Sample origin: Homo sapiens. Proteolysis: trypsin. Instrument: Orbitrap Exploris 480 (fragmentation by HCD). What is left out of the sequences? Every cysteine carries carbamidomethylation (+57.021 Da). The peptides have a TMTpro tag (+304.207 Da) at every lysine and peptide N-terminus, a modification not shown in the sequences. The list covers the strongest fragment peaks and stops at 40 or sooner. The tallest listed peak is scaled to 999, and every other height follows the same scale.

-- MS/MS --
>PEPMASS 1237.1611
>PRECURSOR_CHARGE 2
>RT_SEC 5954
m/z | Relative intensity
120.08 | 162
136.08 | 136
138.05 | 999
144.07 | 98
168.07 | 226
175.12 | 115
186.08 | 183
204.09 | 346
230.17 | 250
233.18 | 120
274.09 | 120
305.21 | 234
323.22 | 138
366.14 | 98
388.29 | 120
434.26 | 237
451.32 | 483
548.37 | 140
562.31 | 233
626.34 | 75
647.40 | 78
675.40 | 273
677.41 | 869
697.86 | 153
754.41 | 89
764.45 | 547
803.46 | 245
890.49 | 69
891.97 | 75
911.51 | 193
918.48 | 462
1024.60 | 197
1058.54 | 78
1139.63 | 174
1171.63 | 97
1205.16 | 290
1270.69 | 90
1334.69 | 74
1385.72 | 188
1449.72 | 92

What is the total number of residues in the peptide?
16 residues.

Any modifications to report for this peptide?
Modified: yes (oxidation on M6).

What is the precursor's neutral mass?
Computed: 2472.308 Da. Method: (m/z − 1.00728) × 2.

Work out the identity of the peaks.
y_1+ at 451.32; y_3+ at 677.41; y_4+ at 764.45; y_5+ at 911.51; y_6+ at 1024.60; y_7+ at 1139.63; b_1+ at 434.26; b_2+ at 562.31; b_3+ at 675.40; b_4+ at 803.46; b_5+ at 918.48; b_9+ at 1334.69; b_10+ at 1449.72; b_7-CH4SO+ at 1058.54; b_8-CH4SO+ at 1171.63; b_9-CH4SO+ at 1270.69; b_10-CH4SO+ at 1385.72; a_3+ at 647.40; a_5+ at 890.49; parent-CH4SO++ at 1205.16; Imm-F at 120.08; whole tag at 305.21

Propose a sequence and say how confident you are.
{"EQLQDM(ox)GLVDLFSPEK": "99%"}

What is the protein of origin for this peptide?
Antithrombin-III (SERPINC1, P01008), residues 365 to 380.